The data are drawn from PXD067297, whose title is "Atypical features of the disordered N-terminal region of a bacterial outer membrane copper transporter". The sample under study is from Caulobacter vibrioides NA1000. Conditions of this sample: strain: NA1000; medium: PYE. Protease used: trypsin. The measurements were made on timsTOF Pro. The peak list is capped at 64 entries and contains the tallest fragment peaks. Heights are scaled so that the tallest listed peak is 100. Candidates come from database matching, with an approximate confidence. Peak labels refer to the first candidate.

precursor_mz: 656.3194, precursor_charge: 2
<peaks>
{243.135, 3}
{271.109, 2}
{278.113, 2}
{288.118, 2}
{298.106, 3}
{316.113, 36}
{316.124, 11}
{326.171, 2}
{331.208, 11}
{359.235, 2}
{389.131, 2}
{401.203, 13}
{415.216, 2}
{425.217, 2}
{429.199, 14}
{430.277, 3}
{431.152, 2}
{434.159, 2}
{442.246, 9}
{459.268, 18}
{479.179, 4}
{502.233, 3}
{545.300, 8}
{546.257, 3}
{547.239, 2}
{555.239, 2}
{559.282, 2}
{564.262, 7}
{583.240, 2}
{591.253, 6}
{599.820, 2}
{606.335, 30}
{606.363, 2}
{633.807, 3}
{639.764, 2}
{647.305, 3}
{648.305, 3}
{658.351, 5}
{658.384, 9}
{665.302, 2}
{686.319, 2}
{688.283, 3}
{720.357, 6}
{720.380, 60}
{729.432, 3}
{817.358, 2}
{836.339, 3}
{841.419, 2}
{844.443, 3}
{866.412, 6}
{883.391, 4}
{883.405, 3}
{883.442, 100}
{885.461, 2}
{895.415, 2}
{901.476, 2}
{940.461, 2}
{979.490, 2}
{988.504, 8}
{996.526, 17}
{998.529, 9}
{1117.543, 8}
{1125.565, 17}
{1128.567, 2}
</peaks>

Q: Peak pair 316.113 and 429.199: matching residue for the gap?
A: Gap: 113.086 | Match: leucine or isoleucine (L/I) | Residue mass: 113.084

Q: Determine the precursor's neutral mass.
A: The calculation (m/z − 1.00728) × 2 returns 1310.624 Da.

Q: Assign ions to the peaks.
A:
y3+ +GVR 331.208
y4+ +Q 459.268
y5+ +F 606.335
y6+ +N 720.380
y7+ +Y 883.442
y8+ +I 996.526
y9+ +E 1125.565
b3+ +GEE 316.113
b4+ +I 429.199
y4-NH3+ 442.246
y7-NH3+ 866.412
y8-NH3+ 979.490
b3-H2O+ 298.106
b7-NH3+ 836.339
a3+ 288.118
a4+ 401.203
int(EI) 243.135
int(YN) 278.113

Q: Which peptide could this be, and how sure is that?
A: GEEIYNFQGVR - 99%

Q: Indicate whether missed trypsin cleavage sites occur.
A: No missed cleavages.

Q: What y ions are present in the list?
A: y3, y4, y5, y6, y7, y8 and y9.